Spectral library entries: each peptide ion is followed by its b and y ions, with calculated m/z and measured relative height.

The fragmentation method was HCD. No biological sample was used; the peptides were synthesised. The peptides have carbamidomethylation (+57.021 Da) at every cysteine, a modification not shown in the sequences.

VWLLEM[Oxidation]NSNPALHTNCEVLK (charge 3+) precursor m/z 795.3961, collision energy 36
1395.705 | 4 "y12"
1281.662 | 26 "y11"
1113.572 | 12 "y9"
1000.488 | 22 "y8"
863.429 | 23 "y7"
762.381 | 5 "y6"
648.339 | 4 "y5"
641.335 | 6 "y11 2+"
399.239 | 15 "b3"
286.155 | 100 "b2"
260.197 | 18 "y2"
147.113 | 28 "y1"

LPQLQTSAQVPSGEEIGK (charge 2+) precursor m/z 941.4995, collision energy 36
1543.796 | 2 "y15"
1430.712 | 2 "y14"
1302.654 | 7 "y13"
1201.606 | 6 "y12"
1114.574 | 5 "y11"
1066.589 | 5 "b10"
1043.537 | 2 "y10"
967.521 | 7 "b9"
915.478 | 15 "y9"
884.957 | 1 "y17 2+"
839.462 | 3 "b8"
836.431 | 2 "y16 2+"
816.410 | 100 "y8"
768.425 | 1 "b7"
719.357 | 6 "y7"
681.393 | 3 "b6"
632.325 | 10 "y6"
580.345 | 8 "b5"
575.304 | 3 "y5"
452.287 | 13 "b4"
446.261 | 11 "y4"
339.203 | 48 "b3"
317.218 | 16 "y3"
211.144 | 9 "b2"
204.134 | 23 "y2"
147.113 | 6 "y1"

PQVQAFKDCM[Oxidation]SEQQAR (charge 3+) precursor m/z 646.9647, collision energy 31
1486.641 | 2 "y12"
1415.604 | 1 "y11"
1268.536 | 3 "y10"
1140.441 | 10 "y9"
1025.414 | 6 "y8"
921.417 | 16 "y15 2+"
865.383 | 5 "y7"
857.388 | 68 "y14 2+"
807.854 | 31 "y13 2+"
783.340 | 2 "b13 2+"
743.824 | 32 "y12 2+"
718.348 | 18 "y6"
708.306 | 18 "y11 2+"
671.351 | 6 "b6"
634.772 | 11 "y10 2+"
631.316 | 8 "y5"
611.273 | 1 "b10 2+"
570.724 | 1 "y9 2+"
537.755 | 2 "b9 2+"
524.283 | 7 "b5"
513.211 | 4 "y8 2+"
502.273 | 13 "y4"
457.740 | 3 "b8 2+"
453.246 | 8 "b4"
374.215 | 6 "y3"
325.187 | 28 "b3"
246.156 | 6 "y2"
226.119 | 100 "b2"
175.119 | 9 "y1"

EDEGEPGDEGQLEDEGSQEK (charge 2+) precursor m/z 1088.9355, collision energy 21
1901.716 | 1 "b18"
1803.751 | 1 "y17"
1773.657 | 1 "b17"
1746.730 | 1 "y16"
1686.625 | 1 "b16"
1629.604 | 2 "b15"
1617.688 | 29 "y15"
1520.635 | 1 "y14"
1500.561 | 1 "b14"
1463.613 | 1 "y13"
1385.534 | 3 "b13"
1348.586 | 5 "y12"
1256.491 | 2 "b12"
1219.544 | 7 "y11"
1162.522 | 1 "y10"
1143.407 | 3 "b11"
1034.464 | 7 "y9"
1024.414 | 1 "y19 2+"
1015.349 | 1 "b10"
966.901 | 6 "y18 2+"
958.327 | 5 "b9"
921.380 | 6 "y8"
902.379 | 7 "y17 2+"
873.869 | 3 "y16 2+"
829.285 | 3 "b8"
809.347 | 100 "y15 2+"
792.337 | 8 "y7"
714.258 | 1 "b7"
677.310 | 4 "y6"
657.236 | 1 "b6"
560.183 | 26 "b5"
548.267 | 5 "y5"
491.246 | 1 "y4"
431.141 | 2 "b4"
404.214 | 1 "y3"
374.119 | 2 "b3"
276.155 | 1 "y2"
245.077 | 1 "b2"
147.113 | 1 "y1"

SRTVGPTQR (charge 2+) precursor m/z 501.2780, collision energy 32
827.437 | 3 "b8"
758.416 | 4 "y7"
699.378 | 2 "b7"
657.368 | 2 "y6"
558.299 | 3 "y5"
501.278 | 100 "y4"
444.257 | 1 "b4"
244.140 | 1 "b2"
175.119 | 7 "y1"

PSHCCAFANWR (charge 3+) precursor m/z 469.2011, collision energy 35
924.414 | 4 "y7"
764.384 | 19 "y6"
713.249 | 20 "b6"
693.347 | 57 "y5"
642.212 | 12 "b5"
611.256 | 4 "y9 2+"
546.278 | 100 "y4"
482.182 | 7 "b4"
475.241 | 45 "y3"
361.198 | 15 "y2"
357.128 | 20 "b6 2+"
347.177 | 3 "y5 2+"
322.151 | 7 "b3"
321.610 | 41 "b5 2+"
273.643 | 2 "y4 2+"
241.594 | 4 "b4 2+"
185.092 | 4 "b2"
175.119 | 41 "y1"

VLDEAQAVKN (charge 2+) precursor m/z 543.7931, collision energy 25
987.511 | 15 "y9"
954.525 | 1 "b9"
874.427 | 100 "y8"
826.430 | 15 "b8"
759.400 | 12 "y7"
727.362 | 11 "b7"
656.325 | 3 "b6"
630.357 | 13 "y6"
559.320 | 9 "y5"
528.266 | 5 "b5"
494.259 | 7 "y9 2+"
477.766 | 2 "b9 2+"
457.229 | 5 "b4"
437.717 | 2 "y8 2+"
431.261 | 10 "y4"
380.203 | 1 "y7 2+"
360.224 | 7 "y3"
328.187 | 13 "b3"
261.156 | 39 "y2"
213.160 | 56 "b2"
133.061 | 5 "y1"

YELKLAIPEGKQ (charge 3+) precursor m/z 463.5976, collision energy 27
855.493 | 2 "y8"
831.497 | 11 "b7"
742.409 | 1 "y7"
718.413 | 45 "b6"
671.372 | 1 "y6"
647.376 | 4 "b5"
613.361 | 2 "y11 2+"
558.288 | 78 "y5"
548.840 | 4 "y10 2+"
534.292 | 2 "b4"
492.298 | 1 "y9 2+"
461.235 | 10 "y4"
416.252 | 1 "b7 2+"
406.197 | 4 "b3"
359.710 | 5 "b6 2+"
336.190 | 1 "y6 2+"
332.193 | 13 "y3"
293.113 | 14 "b2"
279.648 | 100 "y5 2+"
275.171 | 2 "y2"
147.076 | 5 "y1"

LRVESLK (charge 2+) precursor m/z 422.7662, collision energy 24
731.441 | 1 "y6"
698.420 | 100 "b6"
585.336 | 47 "b5"
575.340 | 8 "y5"
498.303 | 26 "b4"
476.271 | 2 "y4"
369.261 | 2 "b3"
366.224 | 2 "y6 2+"
349.713 | 1 "b6 2+"
347.229 | 18 "y3"
293.171 | 3 "b5 2+"
270.192 | 3 "b2"
260.197 | 9 "y2"
249.655 | 1 "b4 2+"
147.113 | 84 "y1"

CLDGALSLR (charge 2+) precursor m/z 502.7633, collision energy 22
844.489 | 5 "y8"
731.405 | 100 "y7"
717.324 | 1 "b7"
630.292 | 3 "b6"
616.378 | 27 "y6"
559.356 | 5 "y5"
517.208 | 5 "b5"
488.319 | 20 "y4"
446.170 | 2 "b4"
422.748 | 1 "y8 2+"
389.149 | 16 "b3"
375.235 | 13 "y3"
288.203 | 4 "y2"
274.122 | 36 "b2"
175.119 | 4 "y1"